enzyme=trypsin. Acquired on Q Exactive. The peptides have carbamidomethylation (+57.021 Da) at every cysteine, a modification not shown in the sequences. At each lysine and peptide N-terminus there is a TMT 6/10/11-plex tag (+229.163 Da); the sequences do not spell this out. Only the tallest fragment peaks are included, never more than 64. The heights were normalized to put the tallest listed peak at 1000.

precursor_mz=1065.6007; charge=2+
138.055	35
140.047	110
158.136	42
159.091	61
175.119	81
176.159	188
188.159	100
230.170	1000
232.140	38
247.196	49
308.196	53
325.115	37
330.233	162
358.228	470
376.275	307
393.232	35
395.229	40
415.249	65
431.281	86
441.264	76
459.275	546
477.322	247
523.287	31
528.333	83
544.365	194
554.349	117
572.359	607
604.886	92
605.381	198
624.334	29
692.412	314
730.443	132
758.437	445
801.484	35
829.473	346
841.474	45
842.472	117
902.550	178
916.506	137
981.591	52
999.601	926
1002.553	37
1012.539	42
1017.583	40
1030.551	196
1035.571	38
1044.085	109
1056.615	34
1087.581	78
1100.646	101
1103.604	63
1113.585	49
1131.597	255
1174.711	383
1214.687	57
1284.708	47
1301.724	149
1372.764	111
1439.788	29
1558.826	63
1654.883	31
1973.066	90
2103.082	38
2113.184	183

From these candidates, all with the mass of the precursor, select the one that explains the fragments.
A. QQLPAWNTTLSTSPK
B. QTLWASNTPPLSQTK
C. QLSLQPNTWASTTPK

Which one? B, QTLWASNTPPLSQTK.

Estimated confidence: high, 99%
What each peak is:
159.09 immonium W
230.17 cleaved tag
308.20 internal PPL
330.23 a1
358.23 b1
376.28 y1
395.23 internal PPLS
431.28 a2
441.26 b2-18
459.28 b2
477.32 y2
523.29 internal PPLSQ
544.37 a3
554.35 b3-18
572.36 b3
605.38 y3
624.33 internal PPLSQT
692.41 y4
730.44 a4
758.44 b4
801.48 a5
829.47 b5
902.55 y6
916.51 b6
981.59 y7-18
999.60 y7
1002.55 a7
1012.54 b7-18
1030.55 b7
1100.65 y8
1103.60 a8
1113.59 b8-18
1131.60 b8
1214.69 y9
1284.71 y10-17
1301.72 y10
1372.76 y11
1558.83 y12
1654.88 y13-17